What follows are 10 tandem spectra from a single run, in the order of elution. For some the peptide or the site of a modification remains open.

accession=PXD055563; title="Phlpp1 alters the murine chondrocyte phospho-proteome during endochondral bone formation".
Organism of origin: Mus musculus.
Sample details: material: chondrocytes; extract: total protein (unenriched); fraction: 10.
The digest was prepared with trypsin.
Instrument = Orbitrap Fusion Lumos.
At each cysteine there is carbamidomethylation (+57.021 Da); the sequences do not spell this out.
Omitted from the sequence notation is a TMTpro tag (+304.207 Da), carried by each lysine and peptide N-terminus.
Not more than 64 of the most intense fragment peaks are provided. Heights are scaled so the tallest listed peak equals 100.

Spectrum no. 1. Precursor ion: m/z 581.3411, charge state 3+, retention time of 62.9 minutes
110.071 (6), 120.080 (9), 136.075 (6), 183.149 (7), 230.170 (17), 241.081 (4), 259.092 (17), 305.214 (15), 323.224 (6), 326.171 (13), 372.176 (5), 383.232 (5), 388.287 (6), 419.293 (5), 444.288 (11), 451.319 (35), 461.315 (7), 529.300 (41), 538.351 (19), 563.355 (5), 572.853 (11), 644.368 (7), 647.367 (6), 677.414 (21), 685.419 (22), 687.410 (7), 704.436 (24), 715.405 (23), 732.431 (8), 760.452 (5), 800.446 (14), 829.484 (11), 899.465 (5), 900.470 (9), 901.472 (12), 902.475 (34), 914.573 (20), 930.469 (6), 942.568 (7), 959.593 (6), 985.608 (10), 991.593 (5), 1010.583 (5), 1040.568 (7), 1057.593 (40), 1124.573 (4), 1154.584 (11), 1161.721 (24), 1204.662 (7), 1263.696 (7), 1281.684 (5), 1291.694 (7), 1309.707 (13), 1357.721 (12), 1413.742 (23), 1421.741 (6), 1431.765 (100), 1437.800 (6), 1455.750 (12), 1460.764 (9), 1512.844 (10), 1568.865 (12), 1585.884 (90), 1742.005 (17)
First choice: RP(ox)SAPIDFSK, fair
Precursor neutral mass: 1741.001 Da
Fragment assignments: [(529.300, "b7 2+"), (1057.593, "b7"), (451.319, "y1"), (704.436, "a4"), (715.405, "b4-NH3"), (685.419, "y3"), (914.573, "a6"), (538.351, "y2"), (1742.005, "p"), (305.214, "tag ion"), (800.446, "y4"), (326.171, "int(PID)"), (829.484, "b5"), (120.080, "imm F"), (732.431, "b4"), (942.568, "b6"), (1263.696, "y9-H2O"), (461.315, "b1"), (1291.694, "b9"), (644.368, "b3-NH3"), (1040.568, "b7-NH3"), (1204.662, "b8"), (1010.583, "y6")]

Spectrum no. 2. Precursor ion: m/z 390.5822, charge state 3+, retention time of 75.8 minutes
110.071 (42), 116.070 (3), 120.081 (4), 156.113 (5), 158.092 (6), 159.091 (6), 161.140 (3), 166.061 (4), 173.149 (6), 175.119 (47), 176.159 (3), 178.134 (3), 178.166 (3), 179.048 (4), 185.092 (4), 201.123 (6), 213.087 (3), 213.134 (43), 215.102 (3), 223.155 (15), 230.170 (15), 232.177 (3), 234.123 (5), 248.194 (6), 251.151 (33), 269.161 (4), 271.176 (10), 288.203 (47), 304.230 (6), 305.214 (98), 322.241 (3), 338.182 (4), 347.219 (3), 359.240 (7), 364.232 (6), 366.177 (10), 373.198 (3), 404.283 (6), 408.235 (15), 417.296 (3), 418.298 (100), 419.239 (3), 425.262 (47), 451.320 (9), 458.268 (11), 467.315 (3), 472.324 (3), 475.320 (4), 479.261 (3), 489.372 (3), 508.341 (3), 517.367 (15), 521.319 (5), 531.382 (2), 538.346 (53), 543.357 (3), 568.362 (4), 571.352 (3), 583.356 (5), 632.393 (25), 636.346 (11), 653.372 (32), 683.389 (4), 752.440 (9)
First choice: LVN(deam)LHLR, firm
Precursor mass error: -0.4 ppm | Intensity explained: 79% | Precursor neutral mass: 1168.725 Da | Order not fixed by the main ion series: none
Fragment assignments: [(418.298, "b1"), (305.214, "tag ion"), (538.346, "y4"), (175.119, "y1"), (425.262, "y3"), (288.203, "y2"), (213.134, "y3 2+"), (110.071, "imm H"), (251.151, "int(LH)"), (653.372, "y5"), (632.393, "b3"), (223.155, "int(LH-CO)"), (408.235, "y3-NH3"), (517.367, "b2"), (636.346, "y5-NH3"), (366.177, "int(N(deam)LH)"), (271.176, "y2-NH3"), (752.440, "y6"), (158.092, "y1-NH3"), (364.232, "int(LHL)"), (521.319, "y4-NH3"), (215.102, "int(VN(deam))"), (479.261, "int(N(deam)LHL)"), (489.372, "a2")]

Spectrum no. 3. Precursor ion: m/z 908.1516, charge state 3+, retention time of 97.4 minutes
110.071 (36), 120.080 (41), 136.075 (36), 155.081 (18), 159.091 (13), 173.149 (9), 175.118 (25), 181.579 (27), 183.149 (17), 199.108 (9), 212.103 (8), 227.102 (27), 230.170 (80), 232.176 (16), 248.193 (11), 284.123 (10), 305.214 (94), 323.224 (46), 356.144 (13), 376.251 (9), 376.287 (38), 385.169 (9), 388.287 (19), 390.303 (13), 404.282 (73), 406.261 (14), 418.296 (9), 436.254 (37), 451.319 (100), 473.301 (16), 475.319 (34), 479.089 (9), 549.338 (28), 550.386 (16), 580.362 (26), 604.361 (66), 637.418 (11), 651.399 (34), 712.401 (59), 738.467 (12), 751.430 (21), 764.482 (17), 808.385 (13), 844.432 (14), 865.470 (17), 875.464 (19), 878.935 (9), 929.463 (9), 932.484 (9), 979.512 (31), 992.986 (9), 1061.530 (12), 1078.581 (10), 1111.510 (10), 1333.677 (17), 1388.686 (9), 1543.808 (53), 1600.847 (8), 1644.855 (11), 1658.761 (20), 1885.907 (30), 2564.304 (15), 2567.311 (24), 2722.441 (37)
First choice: VAEFNNVTPLSEEEVTSVK and a sodium ion in place of a proton (+21.982 Da), position not fixed by the fragments, good
Source protein: Microtubule-associated protein 4 (Map4, P27546) | Precursor neutral mass: 2721.433 Da
Fragment assignments: [(451.319, "y1"), (305.214, "tag ion"), (404.282, "b1"), (604.361, "b3"), (1543.808, "y11"), (120.080, "imm F"), (376.287, "a1"), (2722.441, "p"), (475.319, "b2"), (979.512, "b6"), (1885.907, "b14"), (751.430, "b4"), (1333.677, "y9"), (865.470, "b5"), (550.386, "y2"), (738.467, "y4"), (637.418, "y3"), (1644.855, "y12"), (1078.581, "b7")]

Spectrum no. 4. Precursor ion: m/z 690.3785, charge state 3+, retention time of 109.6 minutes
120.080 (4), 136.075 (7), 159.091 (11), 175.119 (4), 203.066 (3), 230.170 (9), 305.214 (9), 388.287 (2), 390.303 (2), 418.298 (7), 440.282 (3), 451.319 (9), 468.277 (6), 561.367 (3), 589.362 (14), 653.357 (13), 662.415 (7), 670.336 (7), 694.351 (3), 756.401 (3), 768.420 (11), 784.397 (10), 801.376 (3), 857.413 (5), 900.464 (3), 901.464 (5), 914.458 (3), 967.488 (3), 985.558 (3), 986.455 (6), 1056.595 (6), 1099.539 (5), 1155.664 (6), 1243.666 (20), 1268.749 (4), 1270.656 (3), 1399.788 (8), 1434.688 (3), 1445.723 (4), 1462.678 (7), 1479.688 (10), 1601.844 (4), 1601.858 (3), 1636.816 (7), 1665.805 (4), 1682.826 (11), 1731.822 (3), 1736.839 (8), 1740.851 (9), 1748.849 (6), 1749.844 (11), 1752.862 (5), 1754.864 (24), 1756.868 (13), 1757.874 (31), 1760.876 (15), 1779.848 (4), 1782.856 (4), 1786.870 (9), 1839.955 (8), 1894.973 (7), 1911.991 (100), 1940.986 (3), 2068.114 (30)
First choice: YSDMIVAAIQAEK + a sodium ion in place of a proton (+21.982 Da) (site open), tentative
Precursor neutral mass: 2068.114 Da
Fragment assignments: [(305.214, "tag ion"), (451.319, "y1"), (1399.788, "y10"), (136.075, "imm Y"), (670.336, "b3"), (1056.595, "y7"), (468.277, "b1"), (1155.664, "y8"), (1601.844, "y12"), (1268.749, "y9"), (801.376, "b4"), (985.558, "y6"), (440.282, "a1"), (914.458, "b5")]

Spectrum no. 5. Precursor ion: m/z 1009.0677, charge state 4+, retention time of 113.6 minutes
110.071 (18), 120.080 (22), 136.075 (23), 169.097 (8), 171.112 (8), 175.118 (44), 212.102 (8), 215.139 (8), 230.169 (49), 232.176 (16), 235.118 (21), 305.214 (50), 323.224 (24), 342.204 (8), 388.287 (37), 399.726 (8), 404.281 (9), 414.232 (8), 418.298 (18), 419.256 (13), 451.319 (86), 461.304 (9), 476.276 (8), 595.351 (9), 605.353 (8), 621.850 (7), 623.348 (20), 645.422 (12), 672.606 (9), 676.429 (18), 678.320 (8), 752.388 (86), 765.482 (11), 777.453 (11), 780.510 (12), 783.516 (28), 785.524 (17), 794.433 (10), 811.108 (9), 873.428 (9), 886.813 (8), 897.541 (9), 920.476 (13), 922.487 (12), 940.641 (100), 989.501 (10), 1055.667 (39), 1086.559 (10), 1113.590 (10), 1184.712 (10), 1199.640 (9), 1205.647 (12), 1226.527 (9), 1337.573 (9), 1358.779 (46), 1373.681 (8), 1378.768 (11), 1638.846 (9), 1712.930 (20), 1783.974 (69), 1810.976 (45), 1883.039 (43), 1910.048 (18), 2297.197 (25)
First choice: NGFEPASLKEEVGEEAIVELVEN(deam)GKK, good
Precursor mass error: +0.1 ppm | Intensity explained: 41% | Source protein: Myosin-9 (Myh9, Q8VDD5) | Precursor neutral mass: 4032.242 Da | Order not fixed by the main ion series: P5-A6, S7-E11, G13-V21, G24-K25
Fragment assignments: [(940.641, "y3"), (752.388, "b4"), (451.319, "y1"), (305.214, "tag ion"), (1810.976, "b11"), (1055.667, "y4"), (120.080, "imm F"), (623.348, "b3"), (1910.048, "b12"), (920.476, "b6"), (419.256, "b1"), (1184.712, "y5"), (989.501, "b7-H2O"), (595.351, "a3"), (476.276, "b2"), (605.353, "int(N(deam)GK)"), (342.204, "int(IVE)")]

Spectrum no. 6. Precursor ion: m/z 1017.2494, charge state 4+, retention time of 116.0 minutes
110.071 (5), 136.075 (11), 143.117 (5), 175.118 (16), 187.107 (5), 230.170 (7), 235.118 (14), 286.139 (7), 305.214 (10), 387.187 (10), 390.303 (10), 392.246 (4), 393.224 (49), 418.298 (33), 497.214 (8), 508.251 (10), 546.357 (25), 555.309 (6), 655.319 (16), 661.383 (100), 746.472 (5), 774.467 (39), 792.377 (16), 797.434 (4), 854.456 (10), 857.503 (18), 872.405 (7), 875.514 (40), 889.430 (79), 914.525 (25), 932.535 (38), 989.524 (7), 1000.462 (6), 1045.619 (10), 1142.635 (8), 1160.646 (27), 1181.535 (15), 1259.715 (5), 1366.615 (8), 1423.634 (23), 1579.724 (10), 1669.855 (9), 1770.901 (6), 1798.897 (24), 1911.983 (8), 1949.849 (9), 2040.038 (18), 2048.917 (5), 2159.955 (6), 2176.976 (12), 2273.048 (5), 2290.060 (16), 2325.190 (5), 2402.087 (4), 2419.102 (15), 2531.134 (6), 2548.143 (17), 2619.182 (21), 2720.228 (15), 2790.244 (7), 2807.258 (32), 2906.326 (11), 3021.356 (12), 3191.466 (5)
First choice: IQDLTGLDVSTAEELQVANYGVGGQYEPHFDFAR and a sodium ion in place of a proton (+21.982 Da), position not fixed by the fragments, good
Source protein: Prolyl 4-hydroxylase subunit alpha-1 (P4ha1, Q60715) | Precursor neutral mass: 4064.968 Da
Fragment assignments: [(661.383, "b3"), (889.430, "y7"), (393.224, "y3"), (875.514, "b5"), (774.467, "b4"), (932.535, "b6"), (418.298, "b1"), (2807.258, "y25"), (1160.646, "b8"), (914.525, "b6-H2O"), (546.357, "b2"), (1798.897, "b14"), (1423.634, "y12"), (2619.182, "y23"), (2040.038, "b16"), (857.503, "b5-H2O"), (2548.143, "y22"), (175.118, "y1"), (655.319, "y5"), (792.377, "y6"), (2720.228, "y24"), (1181.535, "y9"), (2419.102, "y21"), (235.118, "int(PH)"), (3021.356, "y27"), (136.075, "imm Y"), (2906.326, "y26"), (390.303, "a1"), (1579.724, "y14"), (387.187, "int(DLTG)"), (1045.619, "b7"), (508.251, "y4"), (305.214, "tag ion"), (1911.983, "b15"), (1366.615, "y11"), (1142.635, "b8-H2O"), (497.214, "int(PHFD)"), (872.405, "y7-NH3"), (2790.244, "y25-NH3"), (286.139, "int(GLD)"), (1000.462, "y8-H2O"), (2531.134, "y22-NH3"), (1770.901, "a14"), (746.472, "a4"), (1259.715, "b9"), (3191.466, "y29"), (110.071, "imm H"), (187.107, "int(VS)"), (2402.087, "y21-NH3")]

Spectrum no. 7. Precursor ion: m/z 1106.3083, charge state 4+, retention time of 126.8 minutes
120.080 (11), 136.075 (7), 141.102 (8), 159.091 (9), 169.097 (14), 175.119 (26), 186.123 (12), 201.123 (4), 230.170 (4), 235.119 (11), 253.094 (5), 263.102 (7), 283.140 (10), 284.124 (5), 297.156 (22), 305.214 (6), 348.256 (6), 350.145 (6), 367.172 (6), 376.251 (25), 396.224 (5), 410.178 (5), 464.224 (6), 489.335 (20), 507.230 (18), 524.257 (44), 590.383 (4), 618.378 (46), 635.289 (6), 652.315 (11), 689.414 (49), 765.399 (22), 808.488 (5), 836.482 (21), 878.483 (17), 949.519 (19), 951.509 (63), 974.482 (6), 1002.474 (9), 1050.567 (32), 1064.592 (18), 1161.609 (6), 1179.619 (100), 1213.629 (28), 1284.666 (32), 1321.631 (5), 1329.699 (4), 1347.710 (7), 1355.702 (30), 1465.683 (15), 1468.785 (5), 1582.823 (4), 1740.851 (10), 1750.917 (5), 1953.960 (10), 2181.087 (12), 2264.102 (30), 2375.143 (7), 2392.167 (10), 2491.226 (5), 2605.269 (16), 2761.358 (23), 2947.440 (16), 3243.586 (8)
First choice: no confident match
Precursor neutral mass: 4421.204 Da

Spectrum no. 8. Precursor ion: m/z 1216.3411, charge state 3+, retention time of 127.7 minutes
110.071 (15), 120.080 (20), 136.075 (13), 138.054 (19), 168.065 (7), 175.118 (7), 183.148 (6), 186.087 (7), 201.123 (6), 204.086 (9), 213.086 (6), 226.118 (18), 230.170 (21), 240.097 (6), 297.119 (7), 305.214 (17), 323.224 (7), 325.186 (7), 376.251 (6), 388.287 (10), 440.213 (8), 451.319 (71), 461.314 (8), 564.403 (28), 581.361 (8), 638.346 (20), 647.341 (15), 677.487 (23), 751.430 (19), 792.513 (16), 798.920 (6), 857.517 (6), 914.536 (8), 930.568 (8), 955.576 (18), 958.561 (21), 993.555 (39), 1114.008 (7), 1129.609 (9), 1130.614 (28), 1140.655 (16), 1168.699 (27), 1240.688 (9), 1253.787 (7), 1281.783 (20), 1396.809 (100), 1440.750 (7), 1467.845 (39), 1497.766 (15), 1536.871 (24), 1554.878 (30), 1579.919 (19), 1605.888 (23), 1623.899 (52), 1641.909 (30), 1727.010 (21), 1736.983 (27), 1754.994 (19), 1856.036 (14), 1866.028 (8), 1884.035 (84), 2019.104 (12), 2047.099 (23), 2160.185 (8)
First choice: RVPEATPLLDASSLEYLFAQGQYDLIK selected as M+1, firm
Intensity explained: 68% | Source protein: Tyrosine-protein kinase JAK1 (Jak1, P52332) | Precursor neutral mass: 3646.001 Da (M+1 peak) | Order not fixed by the main ion series: V2-A5, P7-L8, F18-Q20, G21-Q22
Fragment assignments: [(1396.809, "b10"), (1884.035, "b15"), (451.319, "y1"), (1623.899, "b13-H2O"), (1467.845, "b11"), (1554.878, "b12"), (1641.909, "b13"), (564.403, "y2"), (1736.983, "b14-H2O"), (1168.699, "b8"), (1536.871, "b12-H2O"), (2047.099, "b16"), (677.487, "y3"), (1727.010, "a14"), (958.561, "b6"), (1281.783, "b9"), (120.080, "imm F"), (1754.994, "b14"), (955.576, "y5"), (305.214, "tag ion"), (1140.655, "y7"), (792.513, "y4"), (1856.036, "a15"), (136.075, "imm Y"), (2019.104, "a16"), (930.568, "a6"), (1866.028, "b15-H2O"), (461.314, "b1"), (2160.185, "b17"), (1253.787, "a9"), (186.087, "int(QG)"), (201.123, "int(SL)"), (857.517, "b5")]

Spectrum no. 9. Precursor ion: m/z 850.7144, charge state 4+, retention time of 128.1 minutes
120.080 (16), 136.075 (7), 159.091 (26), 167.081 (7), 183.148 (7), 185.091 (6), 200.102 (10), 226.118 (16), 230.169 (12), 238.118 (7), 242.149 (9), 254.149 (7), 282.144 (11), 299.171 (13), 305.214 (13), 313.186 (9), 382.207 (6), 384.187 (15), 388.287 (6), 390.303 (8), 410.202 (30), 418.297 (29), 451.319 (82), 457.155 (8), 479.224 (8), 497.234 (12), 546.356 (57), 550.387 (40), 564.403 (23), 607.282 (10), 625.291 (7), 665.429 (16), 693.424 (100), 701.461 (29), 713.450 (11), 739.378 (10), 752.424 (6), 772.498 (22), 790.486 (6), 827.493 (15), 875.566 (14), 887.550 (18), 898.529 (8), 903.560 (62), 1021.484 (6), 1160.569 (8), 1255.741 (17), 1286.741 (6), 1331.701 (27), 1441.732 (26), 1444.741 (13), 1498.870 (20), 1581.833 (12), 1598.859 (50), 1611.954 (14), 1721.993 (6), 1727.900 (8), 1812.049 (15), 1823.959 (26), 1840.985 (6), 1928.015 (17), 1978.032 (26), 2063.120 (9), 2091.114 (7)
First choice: LQFPLPSAQWSLEPGIPQWANYVK with a sodium ion in place of a proton (+21.982 Da) (unlocalised), good
Source protein: Galactokinase (Galk1, Q9R0N0) | Precursor neutral mass: 3398.828 Da
Fragment assignments: [(693.424, "b3"), (451.319, "y1"), (903.560, "b5"), (546.356, "b2"), (550.387, "y2"), (418.297, "b1"), (1978.032, "b15"), (159.091, "imm W"), (1823.959, "b13"), (1928.015, "y14"), (226.118, "int(PQ)"), (120.080, "imm F"), (665.429, "a3"), (384.187, "int(PSAQ)"), (827.493, "y4"), (875.566, "a5"), (305.214, "tag ion"), (713.450, "y3"), (200.102, "int(AQ)"), (2063.120, "a16"), (390.303, "a1"), (1727.900, "y12"), (898.529, "y5"), (2091.114, "b16"), (136.075, "imm Y"), (167.081, "int(PS-H2O)"), (1286.741, "b9"), (1840.985, "y13"), (185.091, "int(PS)")]

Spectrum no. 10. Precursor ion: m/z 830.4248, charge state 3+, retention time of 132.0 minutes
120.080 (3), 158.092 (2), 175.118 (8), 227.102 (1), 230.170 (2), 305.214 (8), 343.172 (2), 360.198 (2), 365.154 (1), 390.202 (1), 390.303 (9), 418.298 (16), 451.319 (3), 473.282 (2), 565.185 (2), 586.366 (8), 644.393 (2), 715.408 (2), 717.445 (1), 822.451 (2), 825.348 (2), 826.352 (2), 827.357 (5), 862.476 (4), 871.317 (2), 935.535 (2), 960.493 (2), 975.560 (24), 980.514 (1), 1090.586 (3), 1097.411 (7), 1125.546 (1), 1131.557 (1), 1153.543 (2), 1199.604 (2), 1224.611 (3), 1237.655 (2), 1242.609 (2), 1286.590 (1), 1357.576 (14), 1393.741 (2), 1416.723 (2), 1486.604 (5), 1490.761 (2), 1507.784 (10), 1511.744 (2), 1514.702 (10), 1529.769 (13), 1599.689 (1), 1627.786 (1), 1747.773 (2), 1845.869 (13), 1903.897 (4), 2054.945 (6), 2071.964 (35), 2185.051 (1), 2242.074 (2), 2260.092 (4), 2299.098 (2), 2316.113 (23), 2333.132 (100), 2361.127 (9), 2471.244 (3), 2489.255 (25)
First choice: IPESGGDNGVFDIFELIGGAR with a sodium ion in place of a proton (+21.982 Da); the site is not settled, good
Source protein: Thrombospondin-1 (Thbs1, P35441) | Precursor neutral mass: 2488.253 Da
Fragment assignments: [(2071.964, "y20"), (2489.255, "p"), (975.560, "y9"), (418.298, "b1"), (1845.869, "y18"), (1507.784, "y14"), (1514.702, "b12"), (390.303, "a1"), (175.118, "y1"), (586.366, "y6"), (305.214, "tag ion"), (2054.945, "y20-NH3"), (862.476, "y8"), (1903.897, "b15"), (1090.586, "y10"), (120.080, "imm F"), (644.393, "b3"), (360.198, "y4"), (343.172, "y4-NH3"), (1393.741, "y13"), (715.408, "y7"), (565.185, "int(PESGGD(na))"), (1153.543, "b9"), (473.282, "y5"), (1237.655, "y11"), (1490.761, "y14-NH3"), (158.092, "y1-NH3"), (1627.786, "b13"), (390.202, "int(IFE)"), (1125.546, "a9")]